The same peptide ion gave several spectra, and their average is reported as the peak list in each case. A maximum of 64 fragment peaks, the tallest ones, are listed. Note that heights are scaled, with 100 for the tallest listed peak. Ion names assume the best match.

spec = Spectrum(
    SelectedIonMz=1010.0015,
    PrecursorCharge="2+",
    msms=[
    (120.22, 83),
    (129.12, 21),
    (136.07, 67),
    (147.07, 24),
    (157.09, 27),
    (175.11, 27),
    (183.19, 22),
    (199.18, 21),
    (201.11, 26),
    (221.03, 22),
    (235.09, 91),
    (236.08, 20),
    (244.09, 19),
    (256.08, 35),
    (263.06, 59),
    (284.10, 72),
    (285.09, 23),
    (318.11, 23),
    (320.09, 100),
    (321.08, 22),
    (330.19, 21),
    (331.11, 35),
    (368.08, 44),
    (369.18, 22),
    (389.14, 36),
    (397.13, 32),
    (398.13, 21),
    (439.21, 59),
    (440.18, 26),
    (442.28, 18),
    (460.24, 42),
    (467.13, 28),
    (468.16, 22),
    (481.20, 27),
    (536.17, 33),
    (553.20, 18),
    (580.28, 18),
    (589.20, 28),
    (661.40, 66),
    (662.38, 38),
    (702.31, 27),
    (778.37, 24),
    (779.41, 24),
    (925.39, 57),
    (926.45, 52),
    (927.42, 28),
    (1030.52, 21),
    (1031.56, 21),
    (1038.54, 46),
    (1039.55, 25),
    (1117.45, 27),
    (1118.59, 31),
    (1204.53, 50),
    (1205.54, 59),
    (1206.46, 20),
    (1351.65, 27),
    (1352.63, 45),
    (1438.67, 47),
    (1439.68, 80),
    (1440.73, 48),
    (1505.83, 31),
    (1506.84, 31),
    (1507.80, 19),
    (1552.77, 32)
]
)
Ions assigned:
y1+ +K	147.07
y3+ +AL	331.11
y4+ +E	460.24
y5+ +E	589.20
y6+ +L	702.31
y9+ +AQ[+0.9840]E	1031.56
y10+ +S	1118.59
y11+ +S	1205.54
y12+ +F	1352.63
y13+ +S	1439.68
y14+ +L	1552.77
b2+ +VY	263.06
b3+ +G	320.09
b4+ +F	467.13
b5+ +L	580.28
y1-H2O+	129.12
y4-H2O+	442.28
a2+	235.09
a4+	439.21
immonium F	120.22
immonium Y	136.07
y11+ 13C	1206.46
y13+ 13C	1440.73
Sequence: VYGFLSFSSAQ[+0.9840]ELEEALK - 0.99
Theoretical neutral mass: 2017.9884 Da
Share of listed intensity explained: 45%

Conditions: The sample analysed here came from Zea mays. These are HCD spectra. Fragment tolerance: 0.5 m/z.